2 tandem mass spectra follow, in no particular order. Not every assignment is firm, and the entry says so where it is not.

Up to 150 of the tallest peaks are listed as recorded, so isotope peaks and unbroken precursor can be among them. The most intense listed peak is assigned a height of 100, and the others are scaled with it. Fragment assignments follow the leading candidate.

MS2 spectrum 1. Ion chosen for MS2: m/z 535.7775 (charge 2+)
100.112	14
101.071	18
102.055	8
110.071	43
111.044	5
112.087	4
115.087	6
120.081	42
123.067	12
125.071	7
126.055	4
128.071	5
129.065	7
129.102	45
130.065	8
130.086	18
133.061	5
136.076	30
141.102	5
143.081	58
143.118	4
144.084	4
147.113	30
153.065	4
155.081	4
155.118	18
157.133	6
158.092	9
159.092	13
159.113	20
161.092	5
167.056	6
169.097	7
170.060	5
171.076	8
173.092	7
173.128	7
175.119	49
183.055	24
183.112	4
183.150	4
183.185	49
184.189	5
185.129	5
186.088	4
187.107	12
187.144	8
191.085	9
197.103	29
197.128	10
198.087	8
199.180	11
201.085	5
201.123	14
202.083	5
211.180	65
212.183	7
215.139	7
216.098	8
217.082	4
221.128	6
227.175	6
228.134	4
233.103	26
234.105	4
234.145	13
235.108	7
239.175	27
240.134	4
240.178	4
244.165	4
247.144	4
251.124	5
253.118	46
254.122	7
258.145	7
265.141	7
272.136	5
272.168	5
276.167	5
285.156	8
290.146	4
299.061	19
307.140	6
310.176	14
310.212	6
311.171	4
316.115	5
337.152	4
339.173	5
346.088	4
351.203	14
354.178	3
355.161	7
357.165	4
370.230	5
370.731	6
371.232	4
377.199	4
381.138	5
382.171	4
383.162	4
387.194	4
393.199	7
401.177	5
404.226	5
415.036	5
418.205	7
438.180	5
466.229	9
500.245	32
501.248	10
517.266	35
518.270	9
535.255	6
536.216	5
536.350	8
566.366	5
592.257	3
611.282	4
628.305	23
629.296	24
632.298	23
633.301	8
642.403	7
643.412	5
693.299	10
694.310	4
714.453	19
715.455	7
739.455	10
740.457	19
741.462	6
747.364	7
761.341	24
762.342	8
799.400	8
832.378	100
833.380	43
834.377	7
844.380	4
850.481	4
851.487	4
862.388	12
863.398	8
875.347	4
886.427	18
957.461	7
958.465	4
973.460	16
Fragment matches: none made
Likeliest peptide: unidentified

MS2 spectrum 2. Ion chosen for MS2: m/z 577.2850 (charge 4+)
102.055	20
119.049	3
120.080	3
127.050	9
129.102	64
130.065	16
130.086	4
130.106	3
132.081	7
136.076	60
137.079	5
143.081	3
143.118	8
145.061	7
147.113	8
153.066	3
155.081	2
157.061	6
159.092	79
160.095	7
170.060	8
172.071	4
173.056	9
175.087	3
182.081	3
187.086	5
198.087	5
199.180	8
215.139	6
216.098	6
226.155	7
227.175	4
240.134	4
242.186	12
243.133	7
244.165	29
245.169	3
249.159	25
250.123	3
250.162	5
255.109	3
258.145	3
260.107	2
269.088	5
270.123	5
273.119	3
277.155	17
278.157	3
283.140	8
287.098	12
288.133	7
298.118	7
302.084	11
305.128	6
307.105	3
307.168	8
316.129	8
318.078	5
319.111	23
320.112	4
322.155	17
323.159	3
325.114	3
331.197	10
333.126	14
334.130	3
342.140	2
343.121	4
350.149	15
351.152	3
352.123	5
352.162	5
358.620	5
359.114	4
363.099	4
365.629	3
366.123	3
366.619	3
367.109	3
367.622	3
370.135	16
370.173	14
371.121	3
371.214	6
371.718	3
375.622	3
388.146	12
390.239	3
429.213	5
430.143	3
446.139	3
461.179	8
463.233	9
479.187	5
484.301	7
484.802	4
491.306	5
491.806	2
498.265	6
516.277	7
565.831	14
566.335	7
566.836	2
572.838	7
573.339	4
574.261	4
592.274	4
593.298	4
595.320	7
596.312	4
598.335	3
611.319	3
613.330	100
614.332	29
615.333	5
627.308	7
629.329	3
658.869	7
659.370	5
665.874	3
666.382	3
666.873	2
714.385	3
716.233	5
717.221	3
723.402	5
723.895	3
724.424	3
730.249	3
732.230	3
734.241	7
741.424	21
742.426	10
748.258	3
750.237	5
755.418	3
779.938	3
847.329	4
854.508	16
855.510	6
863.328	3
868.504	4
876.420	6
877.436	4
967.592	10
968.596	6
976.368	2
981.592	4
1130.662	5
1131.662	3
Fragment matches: none made
Likeliest peptide: none found

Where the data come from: The origin of the sample is Drosophila melanogaster. Digestion of the proteins employed trypsin. Instrument: Q Exactive (fragmentation by HCD).